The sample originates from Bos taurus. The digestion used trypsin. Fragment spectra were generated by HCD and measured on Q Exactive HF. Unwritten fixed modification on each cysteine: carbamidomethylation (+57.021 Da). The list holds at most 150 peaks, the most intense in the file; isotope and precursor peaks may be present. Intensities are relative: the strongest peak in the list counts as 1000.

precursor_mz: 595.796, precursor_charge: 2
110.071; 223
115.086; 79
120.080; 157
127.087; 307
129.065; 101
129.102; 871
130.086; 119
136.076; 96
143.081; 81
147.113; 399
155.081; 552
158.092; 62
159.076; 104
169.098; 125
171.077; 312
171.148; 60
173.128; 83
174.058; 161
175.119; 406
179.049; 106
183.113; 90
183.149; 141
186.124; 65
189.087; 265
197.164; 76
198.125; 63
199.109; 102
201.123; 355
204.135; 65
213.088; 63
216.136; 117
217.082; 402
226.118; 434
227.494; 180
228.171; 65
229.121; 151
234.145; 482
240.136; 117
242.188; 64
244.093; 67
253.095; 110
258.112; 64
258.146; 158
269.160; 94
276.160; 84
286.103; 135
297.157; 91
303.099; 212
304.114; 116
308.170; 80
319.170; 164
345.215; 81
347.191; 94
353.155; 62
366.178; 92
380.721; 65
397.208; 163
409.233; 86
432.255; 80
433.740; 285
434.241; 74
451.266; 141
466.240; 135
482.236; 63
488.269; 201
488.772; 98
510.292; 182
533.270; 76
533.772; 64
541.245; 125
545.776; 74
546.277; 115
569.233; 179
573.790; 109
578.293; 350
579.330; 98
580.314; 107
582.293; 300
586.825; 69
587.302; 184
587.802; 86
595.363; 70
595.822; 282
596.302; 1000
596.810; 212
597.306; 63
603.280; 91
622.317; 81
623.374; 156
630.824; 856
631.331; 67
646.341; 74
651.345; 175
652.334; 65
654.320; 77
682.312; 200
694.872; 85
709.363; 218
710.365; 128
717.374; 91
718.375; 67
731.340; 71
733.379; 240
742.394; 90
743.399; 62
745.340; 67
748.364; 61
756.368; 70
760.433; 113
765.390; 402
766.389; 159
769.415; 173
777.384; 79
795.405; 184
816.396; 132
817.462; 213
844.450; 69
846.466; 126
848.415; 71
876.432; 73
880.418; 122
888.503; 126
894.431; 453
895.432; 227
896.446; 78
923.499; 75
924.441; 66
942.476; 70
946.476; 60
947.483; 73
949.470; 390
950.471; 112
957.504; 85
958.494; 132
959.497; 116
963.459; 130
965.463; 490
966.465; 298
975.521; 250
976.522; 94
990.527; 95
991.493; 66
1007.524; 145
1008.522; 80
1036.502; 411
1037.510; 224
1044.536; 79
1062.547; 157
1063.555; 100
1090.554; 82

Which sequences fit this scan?
GPAAENAEYLR
Estimated probability: 0.99

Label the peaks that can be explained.
ion	m/z
y1	175.119
y3	451.266
y4	580.314
y5	651.345
y6	765.390
y7	894.431
y8	965.463
y9	1036.502
b2	155.081
b3	226.118
b4	297.157
y1-NH3	158.092
y6-NH3	748.364
a2	127.087
a3	198.125
a4	269.160
internal-PAA	240.136
imm Y	136.076
y6+i	766.389
y7+i	895.432
y8+i	966.465
y9+i	1037.510

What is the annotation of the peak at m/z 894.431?
Assignment for m/z 894.431: y7, i.e. the last 7 residues (ENAEYLR), charge 1+.

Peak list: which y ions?
y1, y3, y4, y5, y6, y7, y8 and y9.